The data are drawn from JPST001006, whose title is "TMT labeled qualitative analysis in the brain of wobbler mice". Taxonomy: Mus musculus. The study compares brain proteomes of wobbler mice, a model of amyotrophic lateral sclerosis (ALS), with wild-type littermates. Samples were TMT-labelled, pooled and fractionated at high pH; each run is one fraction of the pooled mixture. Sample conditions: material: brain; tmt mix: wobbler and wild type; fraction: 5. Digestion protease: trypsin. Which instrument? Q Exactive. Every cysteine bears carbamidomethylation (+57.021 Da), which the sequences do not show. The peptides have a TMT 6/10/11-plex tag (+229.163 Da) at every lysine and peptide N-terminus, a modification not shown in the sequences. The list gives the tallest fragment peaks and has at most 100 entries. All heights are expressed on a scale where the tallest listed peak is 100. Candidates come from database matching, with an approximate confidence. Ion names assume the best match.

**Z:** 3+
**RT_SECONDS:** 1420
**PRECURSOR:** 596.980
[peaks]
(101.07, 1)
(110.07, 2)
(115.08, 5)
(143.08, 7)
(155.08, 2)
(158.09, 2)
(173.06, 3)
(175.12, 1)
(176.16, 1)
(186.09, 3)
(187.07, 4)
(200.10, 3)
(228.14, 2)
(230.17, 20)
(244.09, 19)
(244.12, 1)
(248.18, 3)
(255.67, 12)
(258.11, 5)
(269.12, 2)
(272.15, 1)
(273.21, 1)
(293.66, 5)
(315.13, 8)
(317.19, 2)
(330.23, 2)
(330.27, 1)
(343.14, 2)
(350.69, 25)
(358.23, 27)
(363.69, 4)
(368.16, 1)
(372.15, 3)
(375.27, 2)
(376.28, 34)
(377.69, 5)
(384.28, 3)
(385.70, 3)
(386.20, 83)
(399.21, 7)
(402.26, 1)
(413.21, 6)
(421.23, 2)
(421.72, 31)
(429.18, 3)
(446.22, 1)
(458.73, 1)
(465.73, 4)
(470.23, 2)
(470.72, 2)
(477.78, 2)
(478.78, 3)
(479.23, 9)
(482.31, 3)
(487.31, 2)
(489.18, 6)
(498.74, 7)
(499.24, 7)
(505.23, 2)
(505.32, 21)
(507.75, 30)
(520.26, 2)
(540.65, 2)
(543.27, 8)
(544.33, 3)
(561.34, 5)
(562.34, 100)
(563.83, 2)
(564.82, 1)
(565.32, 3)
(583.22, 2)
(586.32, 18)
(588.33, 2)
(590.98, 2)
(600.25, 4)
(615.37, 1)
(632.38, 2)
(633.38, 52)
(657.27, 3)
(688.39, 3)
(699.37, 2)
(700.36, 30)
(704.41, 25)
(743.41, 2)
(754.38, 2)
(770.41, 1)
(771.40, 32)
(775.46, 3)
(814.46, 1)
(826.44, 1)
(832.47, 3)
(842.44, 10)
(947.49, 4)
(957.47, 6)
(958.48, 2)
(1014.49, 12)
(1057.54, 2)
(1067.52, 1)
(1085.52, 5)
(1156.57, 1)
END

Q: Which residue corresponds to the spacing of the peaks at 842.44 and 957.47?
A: The match is aspartate (D): gap 115.03, residue mass 115.03.

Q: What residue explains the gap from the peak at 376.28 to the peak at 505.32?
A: Between the peaks lies a gap of 129.04, matching glutamate (E), for which the residue mass is 129.04.

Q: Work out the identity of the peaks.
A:
ion	m/z
y1+ +K	376.28
y2+ +E	505.32
y3+ +G	562.34
y4+ +A	633.38
y4++	317.19
y5+ +A	704.41
y7+ +GA	832.47
y8+ +D	947.49
b1+ +Q	358.23
b3+ +PM	586.32
b4+ +N	700.36
b5+ +A	771.40
b6+ +A	842.44
b7+ +D	957.47
b8+ +G	1014.49
b9+ +A	1085.52
y2-H2O+	487.31
y3-H2O+	544.33
y7-H2O+	814.46
b9-H2O+	1067.52
a1+	330.23
prec-H2O+++	590.98
internal AA-CO	115.08
internal AA	143.08
internal NA-CO	158.09
internal DG	173.06
internal NA	186.09
internal AD	187.07
internal GAA	200.10
internal ADG	244.09
internal AAD	258.11
internal AADG	315.13
internal PMN	343.14
internal NAAD	372.15
internal PMNAAD	600.25
imm(Q)	101.07
cleaved tag	230.17

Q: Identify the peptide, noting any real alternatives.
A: QPMNAADGAAAGEK [very strong]

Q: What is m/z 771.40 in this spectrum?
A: m/z 771.40, ion b5+, the first 5 residues (QPMNA), charge 1+.

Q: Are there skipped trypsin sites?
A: No missed sites.

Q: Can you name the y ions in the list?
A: y1, y2, y3, y4, y5, y7 and y8.

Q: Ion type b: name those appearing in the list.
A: b1, b3, b4, b5, b6, b7, b8 and b9.